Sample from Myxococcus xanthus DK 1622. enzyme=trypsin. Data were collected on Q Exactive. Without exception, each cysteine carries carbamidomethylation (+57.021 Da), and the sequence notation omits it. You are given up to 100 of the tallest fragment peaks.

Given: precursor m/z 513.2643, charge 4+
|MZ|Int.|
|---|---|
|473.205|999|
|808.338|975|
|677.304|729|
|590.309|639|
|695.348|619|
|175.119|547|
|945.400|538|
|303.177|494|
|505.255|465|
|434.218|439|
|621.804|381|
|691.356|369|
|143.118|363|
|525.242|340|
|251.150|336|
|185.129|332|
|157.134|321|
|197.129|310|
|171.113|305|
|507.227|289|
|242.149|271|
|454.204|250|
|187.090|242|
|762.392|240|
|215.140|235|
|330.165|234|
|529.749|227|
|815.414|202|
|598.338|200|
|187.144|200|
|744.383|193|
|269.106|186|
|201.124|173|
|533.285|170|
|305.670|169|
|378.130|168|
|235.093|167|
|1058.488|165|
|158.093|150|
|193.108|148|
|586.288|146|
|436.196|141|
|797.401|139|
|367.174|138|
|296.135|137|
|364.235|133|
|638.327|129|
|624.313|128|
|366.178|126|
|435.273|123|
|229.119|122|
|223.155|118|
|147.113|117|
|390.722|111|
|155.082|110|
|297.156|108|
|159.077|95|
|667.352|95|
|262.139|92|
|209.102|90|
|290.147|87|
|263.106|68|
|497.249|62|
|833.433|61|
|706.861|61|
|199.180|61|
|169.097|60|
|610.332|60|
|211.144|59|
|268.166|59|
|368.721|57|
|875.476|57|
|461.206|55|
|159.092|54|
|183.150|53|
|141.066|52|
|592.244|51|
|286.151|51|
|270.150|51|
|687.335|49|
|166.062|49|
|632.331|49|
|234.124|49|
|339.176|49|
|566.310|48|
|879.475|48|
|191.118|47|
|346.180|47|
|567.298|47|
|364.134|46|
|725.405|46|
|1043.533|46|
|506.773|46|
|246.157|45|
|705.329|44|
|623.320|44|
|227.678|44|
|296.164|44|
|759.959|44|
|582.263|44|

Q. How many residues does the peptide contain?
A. 21 residues long.

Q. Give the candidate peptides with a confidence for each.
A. ASAHSALGLALLHMGDAMGAR, 99%

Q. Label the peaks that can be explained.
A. b2-H2O (141.066), int(LG-CO) (143.118), int(AL-CO) (157.134), y1-NH3 (158.093), b2 (159.077), int(LG) (171.113), y1 (175.119), int(AL) (185.129), y4-NH3 2+ (209.102), int(LH-CO) (223.155), int(ALG) (242.149), y2 (246.157), int(LH) (251.150), int(HM) (269.106), y3-NH3 (286.151), int(SAH) (296.135), y3 (303.177), b8-H2O 2+ (339.176), int(LLH) (364.235), b4 (367.174), y4 (434.218), int(ALLH) (435.273), b5-H2O (436.196), b5 (454.204), y9 2+ (473.205), a6 (497.249), y5 (505.255), b6-H2O (507.227), b6 (525.242), y10 2+ (529.749), y11 2+ (586.288), a7 (610.332), y12 2+ (621.804), b7 (638.327), a8 (667.352), y7 (677.304), b8 (695.348), y14 2+ (706.861), y8 (808.338), y17-H2O 2+ (833.433), b10 (879.475), y9 (945.400), y10 (1058.488)

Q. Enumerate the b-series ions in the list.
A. b2, b4, b5, b6, b7, b8 and b10.